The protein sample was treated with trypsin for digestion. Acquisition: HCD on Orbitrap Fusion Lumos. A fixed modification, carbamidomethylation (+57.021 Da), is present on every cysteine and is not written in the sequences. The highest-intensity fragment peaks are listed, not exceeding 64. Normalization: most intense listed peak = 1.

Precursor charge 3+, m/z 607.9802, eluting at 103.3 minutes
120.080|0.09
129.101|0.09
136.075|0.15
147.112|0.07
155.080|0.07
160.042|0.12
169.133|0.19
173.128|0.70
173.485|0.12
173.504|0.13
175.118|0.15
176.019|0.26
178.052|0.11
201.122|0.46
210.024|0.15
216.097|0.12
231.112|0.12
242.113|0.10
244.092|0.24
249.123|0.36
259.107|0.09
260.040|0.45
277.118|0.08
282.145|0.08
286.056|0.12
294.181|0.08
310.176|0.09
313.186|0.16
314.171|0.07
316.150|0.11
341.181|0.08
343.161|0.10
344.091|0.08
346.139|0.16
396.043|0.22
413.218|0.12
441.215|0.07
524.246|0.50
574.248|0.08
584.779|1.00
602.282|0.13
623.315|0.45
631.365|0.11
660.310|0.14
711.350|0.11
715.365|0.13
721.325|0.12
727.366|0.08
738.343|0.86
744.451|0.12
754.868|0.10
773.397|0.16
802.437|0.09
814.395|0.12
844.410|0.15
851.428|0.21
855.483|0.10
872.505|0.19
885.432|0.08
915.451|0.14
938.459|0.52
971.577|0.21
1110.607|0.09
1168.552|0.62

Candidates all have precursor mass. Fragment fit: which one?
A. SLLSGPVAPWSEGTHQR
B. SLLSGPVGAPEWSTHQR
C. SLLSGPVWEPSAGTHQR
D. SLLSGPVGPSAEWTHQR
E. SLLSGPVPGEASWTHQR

(E)
Looking at matched b and y ions, we get 7 for A, 7 for B, 6 for C, 7 for D and 9 for E.

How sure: 0.99
Ion assignments:
- 173.128: a2+
- 175.118: y1+
- 201.122: b2+
- 242.113: int(SGP)
- 294.181: int(PVP)
- 341.181: int(SGPV)
- 584.779: y10++
- 711.350: y13++
- 727.366: y5+
- 754.868: y14++
- 814.395: y6+
- 885.432: y7+
- 1168.552: y10+
Another precursor seems to contribute: EFSIDVGYER, 2+, precursor 607.79. Ions: b2+ 277.118, y4+ 524.246, y5+ 623.315, y6+ 738.343, y7+ 851.428, y8+ 938.459